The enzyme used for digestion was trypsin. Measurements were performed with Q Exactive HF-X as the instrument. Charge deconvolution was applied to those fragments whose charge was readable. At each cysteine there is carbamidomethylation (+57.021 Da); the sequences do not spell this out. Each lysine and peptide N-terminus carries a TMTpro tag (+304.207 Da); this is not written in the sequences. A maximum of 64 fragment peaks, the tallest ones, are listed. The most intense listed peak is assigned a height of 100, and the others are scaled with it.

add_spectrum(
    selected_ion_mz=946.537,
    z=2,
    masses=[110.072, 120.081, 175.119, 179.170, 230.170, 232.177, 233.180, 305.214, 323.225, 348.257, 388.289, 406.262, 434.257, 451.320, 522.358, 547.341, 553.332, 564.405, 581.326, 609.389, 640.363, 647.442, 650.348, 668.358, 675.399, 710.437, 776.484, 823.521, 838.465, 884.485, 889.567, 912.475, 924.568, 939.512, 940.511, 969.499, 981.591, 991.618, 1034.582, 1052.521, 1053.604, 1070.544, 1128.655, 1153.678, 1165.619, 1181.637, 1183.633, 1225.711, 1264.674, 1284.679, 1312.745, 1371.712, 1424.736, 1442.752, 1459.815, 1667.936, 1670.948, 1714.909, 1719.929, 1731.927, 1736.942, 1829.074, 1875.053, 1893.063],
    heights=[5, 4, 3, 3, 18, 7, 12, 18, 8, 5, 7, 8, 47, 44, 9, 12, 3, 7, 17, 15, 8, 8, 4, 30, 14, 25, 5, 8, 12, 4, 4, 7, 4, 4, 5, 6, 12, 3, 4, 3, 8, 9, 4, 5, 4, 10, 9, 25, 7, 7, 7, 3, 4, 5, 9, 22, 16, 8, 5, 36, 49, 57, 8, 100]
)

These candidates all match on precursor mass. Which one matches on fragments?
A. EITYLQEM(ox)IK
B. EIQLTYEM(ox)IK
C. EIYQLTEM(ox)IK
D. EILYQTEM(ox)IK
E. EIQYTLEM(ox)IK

E (EIQYTLEM(ox)IK). Matched b and y ions: 5 for A, 6 for B, 6 for C, 5 for D and 8 for E.

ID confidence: very high, 99%
Interpreted peaks:
- b1, 434.257
- y1, 451.320
- intact tag, 305.214
- b3, 675.399
- b2, 547.341
- b4, 838.465
- b7, 1181.637
- a1, 406.262
- y3-CH4SO, 647.442
- b8-CH4SO, 1264.674
- y2, 564.405
- y4-CH4SO, 776.484
- y7-CH4SO, 1153.678
- y5-CH4SO, 889.567
- b6-H2O, 1034.582
- b5, 939.512
- b9-NH3, 1424.736